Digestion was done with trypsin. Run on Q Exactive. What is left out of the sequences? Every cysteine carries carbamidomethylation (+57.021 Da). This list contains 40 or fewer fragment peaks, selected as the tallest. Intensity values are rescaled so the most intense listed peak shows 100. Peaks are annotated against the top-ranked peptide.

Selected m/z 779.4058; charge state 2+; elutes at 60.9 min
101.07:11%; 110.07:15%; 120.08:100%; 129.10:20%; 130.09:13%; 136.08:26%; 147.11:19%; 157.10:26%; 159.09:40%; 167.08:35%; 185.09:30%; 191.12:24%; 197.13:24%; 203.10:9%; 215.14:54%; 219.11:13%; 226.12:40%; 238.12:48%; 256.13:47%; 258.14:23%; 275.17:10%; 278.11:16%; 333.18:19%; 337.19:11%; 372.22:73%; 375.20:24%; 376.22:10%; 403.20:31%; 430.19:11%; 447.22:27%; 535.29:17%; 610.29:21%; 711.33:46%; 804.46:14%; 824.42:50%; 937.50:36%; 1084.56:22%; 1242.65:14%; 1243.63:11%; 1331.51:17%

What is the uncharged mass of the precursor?
Using (m/z − 1.00728) × 2, the mass is 1556.797 Da.

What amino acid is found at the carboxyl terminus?
Residue: lysine (K).

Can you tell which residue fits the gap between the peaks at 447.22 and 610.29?
The step is 163.07; tyrosine (Y) has residue mass 163.06 and matches it.

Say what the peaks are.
{"120.08": "imm. F", "129.10": "y1-H2O", "130.09": "y1-NH3", "136.08": "imm. Y", "147.11": "y1", "157.10": "PS-CO internal", "167.08": "PS-H2O internal", "185.09": "PS internal", "191.12": "a2", "197.13": "LT-H2O internal", "215.14": "LT internal", "219.11": "b2", "238.12": "APS-H2O internal", "256.13": "APS internal", "258.14": "y2-H2O", "278.11": "YN internal", "333.18": "y3", "375.20": "a4", "403.20": "b4", "430.19": "y4-NH3", "447.22": "y4", "610.29": "y5", "711.33": "y6", "824.42": "y7", "937.50": "y8", "1084.56": "y9", "1242.65": "y11"}

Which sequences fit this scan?
FAPSAFILTYNGEK
Estimated confidence: 99%